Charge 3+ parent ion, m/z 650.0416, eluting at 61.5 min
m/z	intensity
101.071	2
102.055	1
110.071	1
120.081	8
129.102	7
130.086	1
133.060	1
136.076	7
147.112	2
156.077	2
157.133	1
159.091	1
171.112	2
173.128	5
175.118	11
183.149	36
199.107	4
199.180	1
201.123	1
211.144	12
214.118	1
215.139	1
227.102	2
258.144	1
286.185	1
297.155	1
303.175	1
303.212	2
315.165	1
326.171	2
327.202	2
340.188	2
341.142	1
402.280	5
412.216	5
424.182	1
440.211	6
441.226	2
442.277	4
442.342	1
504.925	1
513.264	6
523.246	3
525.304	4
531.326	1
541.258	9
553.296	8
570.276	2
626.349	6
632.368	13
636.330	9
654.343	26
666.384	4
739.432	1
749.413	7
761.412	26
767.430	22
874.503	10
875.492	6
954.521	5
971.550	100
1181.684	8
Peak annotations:
175.12,y1
303.21,y2
402.28,y3
531.33,y4
632.37,y5
761.41,y6
874.50,y7
971.55,y8
1181.68,y10
875.49,y16++
199.11,b2
541.26,b6
654.34,b7
767.43,b8
286.19,y2-NH3
954.52,y8-NH3
424.18,b5-H2O
523.25,b6-H2O
636.33,b7-H2O
749.41,b8-H2O
171.11,a2
513.26,a6
626.35,a7
739.43,a8
183.15,int(IP-CO)
211.14,int(IP)
214.12,int(GGV)
227.10,int(PE)
327.20,int(GGVL)
340.19,int(PIE)
341.14,int(PEGG)
440.21,int(PEGGV)
553.30,int(PEGGVL)
570.28,int(PIETE)
102.06,imm(E)
Ranked matches:
- TPEGGVLIPIPIETEVKR (prob. 99%)
Calculated monoisotopic mass: 1947.1041 Da | Explained intensity: 84% | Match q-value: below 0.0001 | Source protein: DNA gyrase subunit A (gyrA, A0AA87NPH2) | Location: 6-23 | Measured neutral mass: 1947.103 Da

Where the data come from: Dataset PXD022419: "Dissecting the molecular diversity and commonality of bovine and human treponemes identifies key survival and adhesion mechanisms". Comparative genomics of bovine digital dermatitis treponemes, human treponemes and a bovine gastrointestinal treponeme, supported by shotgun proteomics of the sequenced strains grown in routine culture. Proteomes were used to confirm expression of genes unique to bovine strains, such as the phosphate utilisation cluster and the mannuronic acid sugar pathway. Sample conditions: material: cell pellet. Digestion of the proteins employed trypsin. The instrument was Q Exactive.